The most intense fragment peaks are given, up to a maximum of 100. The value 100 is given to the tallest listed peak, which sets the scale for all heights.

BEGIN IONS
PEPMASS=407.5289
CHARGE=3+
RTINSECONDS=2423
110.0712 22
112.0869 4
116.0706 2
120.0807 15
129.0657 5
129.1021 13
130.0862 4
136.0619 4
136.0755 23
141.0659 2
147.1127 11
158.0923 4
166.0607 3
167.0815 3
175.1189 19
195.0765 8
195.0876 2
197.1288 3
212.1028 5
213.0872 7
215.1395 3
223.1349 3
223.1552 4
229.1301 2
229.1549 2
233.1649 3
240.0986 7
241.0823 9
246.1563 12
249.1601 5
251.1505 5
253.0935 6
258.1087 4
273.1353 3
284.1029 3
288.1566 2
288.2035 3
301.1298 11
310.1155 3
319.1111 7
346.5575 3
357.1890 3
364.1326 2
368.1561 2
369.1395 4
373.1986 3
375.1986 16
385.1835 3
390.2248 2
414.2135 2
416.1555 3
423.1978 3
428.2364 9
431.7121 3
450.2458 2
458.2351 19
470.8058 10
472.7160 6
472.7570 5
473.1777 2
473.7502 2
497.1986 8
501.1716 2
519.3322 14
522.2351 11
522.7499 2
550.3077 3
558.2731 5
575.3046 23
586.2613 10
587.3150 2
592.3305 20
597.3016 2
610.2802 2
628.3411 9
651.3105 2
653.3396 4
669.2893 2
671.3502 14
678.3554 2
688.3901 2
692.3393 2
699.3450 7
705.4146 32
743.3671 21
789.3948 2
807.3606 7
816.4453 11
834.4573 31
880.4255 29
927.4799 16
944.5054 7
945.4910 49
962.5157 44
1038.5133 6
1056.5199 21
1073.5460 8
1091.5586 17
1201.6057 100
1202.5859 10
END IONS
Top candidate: LYHDGLM[Oxidation]EAR
Match confidence: 0.99
Modified residues: oxidation on M7
Chemical formula: C52H81N15O17S
Theoretical neutral mass: 1219.5656 Da
Backbone bonds with an ion: 8 of 9
Neutral mass: 1219.565 Da
Marked peaks: y1 175.1189, y2 246.1563, y3 375.1986, y4 522.2351, y6 692.3393, y7 807.3606, y8^2 472.7160, b3 414.2135, b5 586.2613, b6 699.3450, y1-17 158.0923, y2-17 229.1301, y3-18 357.1890, y4-64 458.2351, y6-64 628.3411, y7-64 743.3671, y8-64 880.4255, a2 249.1601, a6 671.3502, imm. H 110.0712, imm. R-17 112.0869, imm. Y 136.0755

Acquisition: Protease: trypsin. Spectrometer: Orbitrap Exploris 480.